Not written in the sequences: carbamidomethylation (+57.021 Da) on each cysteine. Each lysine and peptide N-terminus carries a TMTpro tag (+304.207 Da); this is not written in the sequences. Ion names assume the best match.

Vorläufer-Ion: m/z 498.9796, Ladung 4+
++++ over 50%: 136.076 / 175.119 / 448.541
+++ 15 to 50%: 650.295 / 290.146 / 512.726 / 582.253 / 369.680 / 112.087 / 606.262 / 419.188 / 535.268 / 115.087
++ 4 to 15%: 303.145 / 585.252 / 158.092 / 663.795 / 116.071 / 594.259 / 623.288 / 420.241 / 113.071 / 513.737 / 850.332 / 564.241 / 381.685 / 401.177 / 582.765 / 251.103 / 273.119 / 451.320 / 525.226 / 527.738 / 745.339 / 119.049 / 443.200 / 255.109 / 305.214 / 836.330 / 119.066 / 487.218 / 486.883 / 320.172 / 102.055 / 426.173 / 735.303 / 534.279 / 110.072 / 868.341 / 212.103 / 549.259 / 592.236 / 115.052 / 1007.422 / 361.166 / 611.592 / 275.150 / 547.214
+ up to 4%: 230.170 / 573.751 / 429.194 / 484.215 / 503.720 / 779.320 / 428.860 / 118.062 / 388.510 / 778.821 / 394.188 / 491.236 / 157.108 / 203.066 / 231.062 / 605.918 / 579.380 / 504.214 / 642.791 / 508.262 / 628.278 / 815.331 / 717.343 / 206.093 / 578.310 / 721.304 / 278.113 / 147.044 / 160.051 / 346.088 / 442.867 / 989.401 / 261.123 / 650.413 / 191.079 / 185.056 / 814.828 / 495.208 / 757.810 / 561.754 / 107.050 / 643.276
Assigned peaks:
y1: 175.119
y2: 290.146
y3: 419.188
y4: 582.253
y5^2: 369.680
y8^2: 484.215
y9^2: 512.726
y10^3: 394.188
y11^3: 448.541
y12^3: 486.883
y13^3: 525.226
b1: 420.241
b2: 535.268
b3: 650.295
b9^2: 628.278
y1-H2O: 157.108
y1-NH3: 158.092
y2-NH3: 273.119
y3-H2O: 401.177
y4-H2O: 564.241
y5-NH3^2: 361.166
y9-NH3: 1007.422
y9-H2O^2: 503.720
y9-NH3^2: 504.214
y11-NH3^2: 663.795
y12-NH3^2: 721.304
y13-NH3^2: 778.821
b8-H2O^2: 561.754
int DD-CO: 203.066
int DD: 231.062
int YR: 320.172
imm(E): 102.055
imm(R-NH3): 112.087
imm(Y): 136.076
whole tag: 305.214
y12^3 iso1: 487.218
y13-NH3^2 iso1: 779.320
Possible peptides:
  DDDYRGGGDRYEDR (99%)
Formula: C75[13C]7H122N24[15N]2O32 | Calculated mass: 1991.8894 Da | Explained intensity: 66% | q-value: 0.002 | Source protein: Eukaryotic translation initiation factor 4B (EIF4B, P23588) | Residues: 288-301 | Protein's organism: Homo sapiens | Measured neutral mass: 1991.889 Da | Stretches of unproven order: G7-D9

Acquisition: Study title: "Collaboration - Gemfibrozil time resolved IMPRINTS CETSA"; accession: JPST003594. This one is from Homo sapiens. The proteins were cleaved with trypsin. Instrument = Q Exactive; fragmentation = HCD.